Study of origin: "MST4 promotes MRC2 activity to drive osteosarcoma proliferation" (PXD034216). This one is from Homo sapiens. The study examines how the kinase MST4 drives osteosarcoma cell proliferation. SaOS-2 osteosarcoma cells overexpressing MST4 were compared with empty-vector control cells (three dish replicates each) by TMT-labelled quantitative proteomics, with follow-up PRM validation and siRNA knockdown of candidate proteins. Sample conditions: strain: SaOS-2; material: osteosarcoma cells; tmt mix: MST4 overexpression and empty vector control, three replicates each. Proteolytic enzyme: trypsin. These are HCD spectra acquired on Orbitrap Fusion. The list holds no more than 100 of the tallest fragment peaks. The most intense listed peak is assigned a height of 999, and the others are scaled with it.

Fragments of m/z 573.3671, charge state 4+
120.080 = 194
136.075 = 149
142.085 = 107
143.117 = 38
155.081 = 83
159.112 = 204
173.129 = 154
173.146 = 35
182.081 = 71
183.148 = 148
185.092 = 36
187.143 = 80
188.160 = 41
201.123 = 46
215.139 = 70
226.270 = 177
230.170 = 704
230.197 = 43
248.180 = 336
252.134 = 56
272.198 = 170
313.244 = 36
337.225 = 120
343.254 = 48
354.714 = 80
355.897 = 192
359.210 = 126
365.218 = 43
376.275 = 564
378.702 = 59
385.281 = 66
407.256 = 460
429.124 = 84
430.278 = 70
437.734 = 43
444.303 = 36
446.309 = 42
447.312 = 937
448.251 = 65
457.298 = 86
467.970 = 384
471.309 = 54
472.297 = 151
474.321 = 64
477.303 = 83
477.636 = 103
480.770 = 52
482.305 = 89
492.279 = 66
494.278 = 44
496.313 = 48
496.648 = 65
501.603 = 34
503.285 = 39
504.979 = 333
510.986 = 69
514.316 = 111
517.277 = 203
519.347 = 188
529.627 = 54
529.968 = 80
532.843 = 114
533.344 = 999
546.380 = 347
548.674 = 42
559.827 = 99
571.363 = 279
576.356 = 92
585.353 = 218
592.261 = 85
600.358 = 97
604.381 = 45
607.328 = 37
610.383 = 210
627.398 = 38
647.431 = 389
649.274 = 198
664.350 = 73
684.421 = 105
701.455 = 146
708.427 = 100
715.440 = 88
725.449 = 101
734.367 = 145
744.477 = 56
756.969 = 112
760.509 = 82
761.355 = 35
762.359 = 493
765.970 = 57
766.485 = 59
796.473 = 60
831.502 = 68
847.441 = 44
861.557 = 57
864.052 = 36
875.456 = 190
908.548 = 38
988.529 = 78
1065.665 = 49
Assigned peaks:
y1 376.28
y2 447.31
y3 546.38
y4 647.43
y5 760.51
y6 861.56
b1 359.21
b2 472.30
b3 571.36
b4 708.43
b4^2+ 354.71
b5 1065.67
b5^2+ 533.34
b5^3+ 355.90
b7^2+ 610.38
b7^3+ 407.26
b9^2+ 715.44
b9^3+ 477.30
b10^2+ 765.97
b10^3+ 510.99
b11^3+ 548.67
y2-17 430.28
y10-18^2+ 604.38
b10-18^2+ 756.97
a2 444.30
int(PG) 155.08
int(TV-28) 173.13
int(IT-28) 187.14
int(TV) 201.12
int(IT) 215.14
int(PGP) 252.13
int(PGPI) 365.22
intact tag 230.17
b9^3+ iso1 477.64
Assignment: (+229.16)-EIVHK(+229.16)PGPITLTVAK(+229.16) (prob. 99%)
Modifications: a TMT 6/10/11-plex tag on the N-terminus, a TMT 6/10/11-plex tag on K5 and a TMT 6/10/11-plex tag on K15 | Molecular formula: C98[13C]12H187N22[15N]3O26 | Error: +0.0 ppm | Bonds covered: 12 of 14 | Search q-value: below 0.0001 | Protein match: Segment polarity protein dishevelled homolog DVL-3 (DVL3, Q92997) | Species: Homo sapiens | Precursor neutral mass: 2289.439 Da